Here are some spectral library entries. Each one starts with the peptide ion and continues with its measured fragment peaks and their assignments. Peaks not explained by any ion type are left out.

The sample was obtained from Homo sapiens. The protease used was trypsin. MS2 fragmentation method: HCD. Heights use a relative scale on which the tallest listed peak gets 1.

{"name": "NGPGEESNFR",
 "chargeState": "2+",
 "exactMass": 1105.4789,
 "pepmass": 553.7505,
 "mass": [127.087,144.078,155.082,172.072,175.120,252.099,269.126,284.125,309.120,322.188,413.167,436.237,438.164,459.210,468.216,496.729,523.266,544.742,634.296,652.307,781.351,820.362,838.373,935.427,992.445],
 "i": [0.04,0.05,0.13,0.06,0.11,0.13,0.05,0.11,0.11,0.05,0.04,0.06,0.04,0.05,1.00,0.18,0.49,0.21,0.03,0.65,0.19,0.11,0.75,0.28,0.11],
 "ann": ["internal GP-CO","a2","internal GP","b2","y1","b3-NH3","b3","internal PGE","b4-NH3","y2","internal PGEE","y3","b5-NH3","y8-H2O++","y8++","y9++","y4","precursor-H2O++","y5-H2O","y5","y6","y7-H2O","y7","y8","y9"]}
Conf.: 0.99